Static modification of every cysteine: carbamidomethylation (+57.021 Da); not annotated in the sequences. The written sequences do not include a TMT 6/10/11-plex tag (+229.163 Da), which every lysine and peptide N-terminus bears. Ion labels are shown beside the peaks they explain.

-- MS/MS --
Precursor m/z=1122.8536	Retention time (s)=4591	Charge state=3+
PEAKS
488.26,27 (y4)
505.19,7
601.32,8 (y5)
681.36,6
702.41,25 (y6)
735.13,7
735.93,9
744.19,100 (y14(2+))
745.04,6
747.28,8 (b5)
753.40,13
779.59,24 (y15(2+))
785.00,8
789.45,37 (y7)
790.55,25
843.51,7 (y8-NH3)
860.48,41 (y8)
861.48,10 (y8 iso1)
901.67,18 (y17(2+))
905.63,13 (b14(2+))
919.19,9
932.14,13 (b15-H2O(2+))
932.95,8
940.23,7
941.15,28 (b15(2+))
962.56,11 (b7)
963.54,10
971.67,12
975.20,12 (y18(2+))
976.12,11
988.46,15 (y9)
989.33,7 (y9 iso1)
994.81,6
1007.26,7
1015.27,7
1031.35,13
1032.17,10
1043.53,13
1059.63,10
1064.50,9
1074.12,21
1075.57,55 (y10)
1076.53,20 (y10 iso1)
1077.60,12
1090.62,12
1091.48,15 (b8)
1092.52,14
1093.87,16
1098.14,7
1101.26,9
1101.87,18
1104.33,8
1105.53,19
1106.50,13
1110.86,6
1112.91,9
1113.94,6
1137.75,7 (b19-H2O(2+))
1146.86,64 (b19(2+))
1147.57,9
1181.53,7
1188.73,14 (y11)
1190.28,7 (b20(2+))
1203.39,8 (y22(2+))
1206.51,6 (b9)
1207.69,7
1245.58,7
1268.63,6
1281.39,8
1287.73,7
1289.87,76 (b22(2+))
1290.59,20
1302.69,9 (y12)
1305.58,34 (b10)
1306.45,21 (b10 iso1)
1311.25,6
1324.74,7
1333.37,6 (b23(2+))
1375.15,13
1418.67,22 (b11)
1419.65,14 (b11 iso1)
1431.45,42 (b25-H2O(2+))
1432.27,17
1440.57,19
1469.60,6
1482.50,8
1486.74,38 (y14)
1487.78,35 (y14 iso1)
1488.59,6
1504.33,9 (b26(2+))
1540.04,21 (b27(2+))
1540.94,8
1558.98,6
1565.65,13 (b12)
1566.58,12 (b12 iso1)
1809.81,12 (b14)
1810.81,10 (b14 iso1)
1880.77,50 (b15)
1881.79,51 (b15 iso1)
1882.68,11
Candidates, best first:
1. SGEDESQEDVLM(ox)DEAPSNLSQASTLQANR (99%)
Mods: oxidation on M12
Precursor error: +0.6 ppm
Explained intensity: 66%
Backbone bonds with an ion: 20 of 28
Protein: E3 ubiquitin-protein ligase HUWE1 (HUWE1, Q7Z6Z7)
Location: 2372-2400
Taxon: Homo sapiens
Residues whose order the peaks leave open: S1-E5, S6-Q7, D13-E14, P16-S17, N28-R29

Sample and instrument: Taxonomy: Homo sapiens. Recorded for this sample: fraction: 2. Proteins were subjected to digestion with trypsin. Instrument: Orbitrap Fusion Lumos, CID. MS2 resolution: low (0.5 m/z tolerance).